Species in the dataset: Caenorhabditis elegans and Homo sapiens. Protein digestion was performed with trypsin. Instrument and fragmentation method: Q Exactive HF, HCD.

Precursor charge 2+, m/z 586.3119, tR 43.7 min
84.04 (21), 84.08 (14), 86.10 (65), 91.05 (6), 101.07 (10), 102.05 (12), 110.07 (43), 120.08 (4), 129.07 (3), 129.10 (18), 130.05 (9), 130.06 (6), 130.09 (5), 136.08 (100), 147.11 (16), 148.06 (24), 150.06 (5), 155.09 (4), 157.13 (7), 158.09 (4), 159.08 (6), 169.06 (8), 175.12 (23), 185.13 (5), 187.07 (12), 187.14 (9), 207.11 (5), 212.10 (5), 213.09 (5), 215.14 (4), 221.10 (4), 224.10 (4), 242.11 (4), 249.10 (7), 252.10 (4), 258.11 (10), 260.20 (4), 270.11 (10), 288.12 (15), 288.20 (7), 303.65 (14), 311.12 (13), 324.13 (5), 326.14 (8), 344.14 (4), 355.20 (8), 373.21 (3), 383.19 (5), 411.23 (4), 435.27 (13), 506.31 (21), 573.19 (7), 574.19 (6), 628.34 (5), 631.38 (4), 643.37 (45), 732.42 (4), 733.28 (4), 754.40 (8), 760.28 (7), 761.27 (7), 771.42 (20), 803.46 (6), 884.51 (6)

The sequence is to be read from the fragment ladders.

Precursor m/z = 586.3119, charge = 2+, neutral mass = 1170.609 Da.

In the y series, reading runs from the C-terminus and begins at water plus a proton (19.018):
y1 175.12: +156.10 = R
y2 288.20: +113.08 = L/I
y3 435.27: +147.07 = F
y4 506.31: +71.04 = A
y5 643.37: +137.06 = H
y6 771.42: +128.05 = Q
y7 884.51: +113.09 = L/I
MH+ - last y ion: 287.11 = a gap, left open

b series, N-terminal residue first, counted from a proton (1.007):
b? 187.07: +186.06 = maybe W, or A + D, or E + G; order not shown
b? 288.12: +101.05 = T

Result: <gap 186.06>TLQHAFLR, incomplete where a mass is shown. Each L may be isoleucine.

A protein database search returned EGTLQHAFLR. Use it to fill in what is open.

EG weighs 186.064, for the gap of 186.06.
Whole peptide: calculated 1170.615 Da, measured 1170.609.

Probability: 99%
Assigned peaks:
immonium E-H2O 84.04
immonium L/I 86.10
immonium Q 101.07
a1 102.05
immonium H 110.07
immonium F 120.08
y1-NH3 158.09
a2 159.08
b2-H2O 169.06
y1 175.12
b2 187.07
int(TL-CO) 187.14
int(TL) 215.14
b3-H2O 270.11
b3 288.12
y2 288.20
b4-H2O 383.19
y3 435.27
y4 506.31
y5 643.37
y6-NH3 754.40
y6 771.42
y7 884.51